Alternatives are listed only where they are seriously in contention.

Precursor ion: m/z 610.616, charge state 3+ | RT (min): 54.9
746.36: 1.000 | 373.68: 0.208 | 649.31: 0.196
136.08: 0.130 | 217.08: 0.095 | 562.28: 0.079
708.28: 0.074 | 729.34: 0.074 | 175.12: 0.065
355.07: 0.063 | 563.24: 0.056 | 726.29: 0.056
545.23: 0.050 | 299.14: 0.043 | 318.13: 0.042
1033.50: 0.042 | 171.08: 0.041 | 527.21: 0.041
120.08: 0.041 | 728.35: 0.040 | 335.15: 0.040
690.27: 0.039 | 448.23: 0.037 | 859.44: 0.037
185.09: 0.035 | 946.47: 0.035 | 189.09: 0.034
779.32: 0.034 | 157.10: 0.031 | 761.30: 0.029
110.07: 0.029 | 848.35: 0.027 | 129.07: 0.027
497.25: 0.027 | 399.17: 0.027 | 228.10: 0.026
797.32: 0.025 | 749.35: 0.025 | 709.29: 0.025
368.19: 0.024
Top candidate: TN[Deamidated]TTGSYASSLPSNLC[Carbamidomethyl]R
Probability correct: 0.95
Modifications: deamidation on N2 and carbamidomethylation on C16
Calculated mass: 1828.8261 Da
Bond coverage: 12 of 16
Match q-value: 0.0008
Order taken from the database: T1-N2, T4-Y7
Peaks accounted for:
746.36 y(6)
373.68 y(6) 2+
649.31 y(5)
136.08 imm(Y)
217.08 b(2)
562.28 y(4)
708.28 b(7)-H2O
729.34 y(6)-NH3
175.12 y(1)
726.29 b(7)
299.14 int. PSN
318.13 b(3)
1033.50 y(9)
728.35 y(6)-H2O
335.15 y(2)
448.23 y(3)
859.44 y(7)
185.09 int. PS
946.47 y(8)
189.09 a(2)
779.32 b(8)-H2O
157.10 int. PS-CO
797.32 b(8)

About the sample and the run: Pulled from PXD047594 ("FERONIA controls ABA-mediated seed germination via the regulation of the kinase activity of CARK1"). Species sampled: Arabidopsis thaliana. IP pull-down proteins on beads denatured in GdmCl, filter-aided trypsin digestion (10 kDa), C18 stage-tip desalting; nanoLC C18 90 min gradient on Q Exactive HF-X, positive DDA top-20 HCD. Conditions of this sample: material: immunoprecipitated protein; extract: immunoprecipitation, tryptic digest. Enzymatic digestion was performed using trypsin. Note that fragmentation was by HCD.